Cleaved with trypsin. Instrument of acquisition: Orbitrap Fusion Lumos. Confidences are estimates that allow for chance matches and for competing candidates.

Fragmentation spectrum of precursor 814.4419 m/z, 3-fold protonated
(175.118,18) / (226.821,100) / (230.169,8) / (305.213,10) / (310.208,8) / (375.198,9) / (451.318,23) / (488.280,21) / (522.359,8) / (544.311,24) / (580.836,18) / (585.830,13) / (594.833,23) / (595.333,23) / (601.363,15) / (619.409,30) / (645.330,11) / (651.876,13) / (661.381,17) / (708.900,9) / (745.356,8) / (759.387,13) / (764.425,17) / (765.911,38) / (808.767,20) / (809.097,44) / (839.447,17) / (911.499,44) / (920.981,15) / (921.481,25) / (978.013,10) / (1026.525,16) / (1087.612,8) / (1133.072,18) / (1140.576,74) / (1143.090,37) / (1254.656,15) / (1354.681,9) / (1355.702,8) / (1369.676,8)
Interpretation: (tmtpro)-VRNEGLNTLNDFYLLAER - very strong
Modified residues: a TMTpro tag on the N-terminus
Explained intensity: 57%
Backbone bonds with an ion: 10 of 17
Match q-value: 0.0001
Peaks accounted for:
175.118  y1
305.213  cleaved tag
375.198  y3
488.280  y4
544.311  b7++
585.830  b8-H2O++
594.833  b8++
595.333  b8++ isotope
601.363  y5
764.425  y6
765.911  b11++
808.767  precursor-NH3+++
809.097  precursor-NH3+++ isotope
839.447  b12++
911.499  y7
920.981  b13++
921.481  b13++ isotope
1026.525  y8
1087.612  b7
1140.576  y9
1354.681  y11